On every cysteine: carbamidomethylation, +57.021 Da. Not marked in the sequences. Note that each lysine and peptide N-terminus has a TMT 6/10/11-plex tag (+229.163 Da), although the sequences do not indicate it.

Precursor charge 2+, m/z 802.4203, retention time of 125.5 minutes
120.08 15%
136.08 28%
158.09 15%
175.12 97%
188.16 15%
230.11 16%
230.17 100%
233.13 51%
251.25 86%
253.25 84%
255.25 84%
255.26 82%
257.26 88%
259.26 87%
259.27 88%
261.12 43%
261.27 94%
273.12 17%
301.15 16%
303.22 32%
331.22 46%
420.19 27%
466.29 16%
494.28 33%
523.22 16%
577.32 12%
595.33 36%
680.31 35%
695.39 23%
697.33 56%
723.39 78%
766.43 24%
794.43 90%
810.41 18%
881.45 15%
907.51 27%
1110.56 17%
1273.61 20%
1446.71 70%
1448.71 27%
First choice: TYTQALPYFDR
Estimated confidence: high, 99%
Mods: only the fixed ones
Calculated mass: 1602.8245 Da
Mass error: +1.0 ppm
Matched intensity: 56%
Bond coverage: 7 of 10
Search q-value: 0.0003
From protein: Complex I-49kD (MGAL_10B067506, A0A8B6F6I0)
Position in protein: 134-144
Precursor neutral mass: 1602.826 Da
Residues the ladder does not order: P7-D10
Matched peaks:
- 175.12: y1
- 697.33: y5
- 810.41: y6
- 881.45: y7
- 1110.56: y9
- 1273.61: y10
- 331.22: b1
- 494.28: b2
- 595.33: b3
- 723.39: b4
- 794.43: b5
- 907.51: b6
- 158.09: y1-NH3
- 273.12: y2-NH3
- 420.19: y3-NH3
- 680.31: y5-NH3
- 577.32: b3-H2O
- 303.22: a1
- 466.29: a2
- 695.39: a4
- 766.43: a5
- 230.11: internal TQ
- 233.13: internal PY-CO
- 261.12: internal PY
- 301.15: internal TQA
- 523.22: internal PYFD
- 120.08: immonium F
- 136.08: immonium Y
- 230.17: intact tag

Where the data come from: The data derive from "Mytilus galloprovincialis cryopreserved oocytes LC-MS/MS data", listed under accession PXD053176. The sample was obtained from Mytilus galloprovincialis. The sample: material: oocytes; multiplexed conditions: seawater control, DMSO 1.5 M, ethylene glycol 1.5 M, each cryoprotectant with flash freezing or monitored slow freezing; fraction: 4. The protease here was trypsin. The experiment used LTQ Orbitrap Elite as its mass spectrometer.